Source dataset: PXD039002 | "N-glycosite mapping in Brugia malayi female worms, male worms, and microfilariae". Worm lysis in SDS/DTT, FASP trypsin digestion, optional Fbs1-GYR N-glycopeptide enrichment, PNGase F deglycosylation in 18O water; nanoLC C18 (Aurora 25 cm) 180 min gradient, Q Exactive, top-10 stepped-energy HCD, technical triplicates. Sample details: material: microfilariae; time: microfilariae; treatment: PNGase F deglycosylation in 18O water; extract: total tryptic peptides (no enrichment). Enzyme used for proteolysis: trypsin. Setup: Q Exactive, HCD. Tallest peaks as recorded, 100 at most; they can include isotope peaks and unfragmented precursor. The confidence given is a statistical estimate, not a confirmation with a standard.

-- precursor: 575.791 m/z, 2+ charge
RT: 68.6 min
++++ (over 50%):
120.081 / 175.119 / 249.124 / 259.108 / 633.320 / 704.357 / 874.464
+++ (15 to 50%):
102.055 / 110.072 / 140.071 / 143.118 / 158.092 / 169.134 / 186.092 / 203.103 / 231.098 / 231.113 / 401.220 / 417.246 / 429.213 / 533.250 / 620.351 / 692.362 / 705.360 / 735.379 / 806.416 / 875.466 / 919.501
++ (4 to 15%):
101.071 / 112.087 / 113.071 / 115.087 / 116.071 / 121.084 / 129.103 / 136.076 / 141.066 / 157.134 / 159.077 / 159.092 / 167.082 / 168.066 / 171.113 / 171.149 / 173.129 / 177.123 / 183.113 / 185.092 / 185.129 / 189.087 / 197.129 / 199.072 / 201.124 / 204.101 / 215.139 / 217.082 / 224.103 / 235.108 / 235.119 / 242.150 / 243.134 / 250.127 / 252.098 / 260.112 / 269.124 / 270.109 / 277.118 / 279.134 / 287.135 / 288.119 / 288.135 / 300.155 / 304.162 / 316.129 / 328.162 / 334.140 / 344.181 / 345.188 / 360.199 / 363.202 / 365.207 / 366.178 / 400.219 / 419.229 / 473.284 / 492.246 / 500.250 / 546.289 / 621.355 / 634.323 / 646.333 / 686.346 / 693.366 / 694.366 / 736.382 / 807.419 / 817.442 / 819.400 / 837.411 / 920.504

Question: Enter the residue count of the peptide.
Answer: Residue count: 10.

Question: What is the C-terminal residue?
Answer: R (arginine).

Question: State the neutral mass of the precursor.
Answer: Mass (neutral) 1149.567 Da, computed as (m/z − 1.00728) × 2.

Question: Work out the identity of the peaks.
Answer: 175.119 y1 +R; 304.162 y2 +E; 417.246 y3 +L; 546.289 y4 +E; 633.320 y5 +S; 704.357 y6 +A; 817.442 y7 +L; 874.464 y8 +G; 277.118 b2 +EF; 334.140 b3 +G; 158.092 y1-17; 287.135 y2-17; 400.219 y3-17; 686.346 y6-18; 259.108 b2-18; 316.129 b3-18; 429.213 b4-18; 500.250 b5-18; 102.055 a1; 249.124 a2; 141.066 internal AS-18; 143.118 internal GL-28; 157.134 internal LA-28; 159.077 internal AS; 171.113 internal GL; 185.129 internal LA; 189.087 internal SE-28; 199.072 internal SE-18; 215.139 internal EL-28; 217.082 internal SE; 242.150 internal GLA; 243.134 internal EL; 270.109 internal ASE-18; 288.119 internal ASE; 112.087 imm. R-17; 120.081 imm. F; 121.084 imm. F isotope; 250.127 a2 isotope; 260.112 b2-18 isotope; 634.323 y5 isotope; 705.360 y6 isotope; 875.466 y8 isotope

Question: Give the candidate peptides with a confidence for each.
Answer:
1) EFGLASELER (almost certain, 99%)

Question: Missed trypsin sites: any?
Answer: None.

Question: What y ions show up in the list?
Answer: y1, y2, y3, y4, y5, y6, y7 and y8.

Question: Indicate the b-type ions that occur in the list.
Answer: b2 and b3.